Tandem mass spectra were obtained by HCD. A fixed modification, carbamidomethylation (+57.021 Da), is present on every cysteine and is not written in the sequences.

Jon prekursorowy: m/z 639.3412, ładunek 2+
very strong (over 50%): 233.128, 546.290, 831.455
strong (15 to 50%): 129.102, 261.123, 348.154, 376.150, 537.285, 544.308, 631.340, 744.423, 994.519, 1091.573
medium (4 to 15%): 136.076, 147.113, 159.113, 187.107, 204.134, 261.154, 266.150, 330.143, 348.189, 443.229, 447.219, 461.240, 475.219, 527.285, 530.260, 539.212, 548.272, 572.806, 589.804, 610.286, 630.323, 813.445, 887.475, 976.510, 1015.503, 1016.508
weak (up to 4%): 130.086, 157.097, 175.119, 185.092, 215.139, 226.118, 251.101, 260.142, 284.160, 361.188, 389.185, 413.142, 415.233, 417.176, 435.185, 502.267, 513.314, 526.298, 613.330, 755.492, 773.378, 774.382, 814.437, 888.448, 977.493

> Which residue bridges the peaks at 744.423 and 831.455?
The interval measures 87.032 and matches serine (S), residue mass 87.032.

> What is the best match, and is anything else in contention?
VSPYSLSPVSNK - 99%

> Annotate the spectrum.
y(1) +K	147.113
y(2) +N	261.154
y(3) +S	348.189
y(5) +PV	544.308
y(6) +S	631.340
y(7) +L	744.423
y(8) +S	831.455
y(9) +Y	994.519
y(10) +P	1091.573
y(10) 2+	546.290
y(11) 2+ +S	589.804
b(2) +VS	187.107
b(3) +P	284.160
b(4) +Y	447.219
y(1)-H2O	129.102
y(1)-NH3	130.086
y(5)-H2O	526.298
y(5)-NH3	527.285
y(6)-H2O	613.330
y(8)-H2O	813.445
y(8)-NH3	814.437
y(9)-H2O	976.510
y(9)-NH3	977.493
y(10)-H2O 2+	537.285
b(3)-H2O	266.150
a(2)	159.113
internal-SP-CO	157.097
internal-SP	185.092
internal-PY-CO	233.128
internal-YS	251.101
internal-PY	261.123
internal-SPY-H2O	330.143
internal-SPY	348.154
internal-SPYS	435.185
internal-PYSL	461.240
internal-PYSLS	548.272
Imm-Y	136.076

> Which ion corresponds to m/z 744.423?
The peak at m/z 744.423 comes from y(7), that is, the last 7 residues (LSPVSNK), charge 1+.

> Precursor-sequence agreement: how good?
m/z (calc) = 639.3404; error = +1.2 ppm.

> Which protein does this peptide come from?
Fizzy-related protein homolog (FZR1, Q9UM11), residues 145 to 156.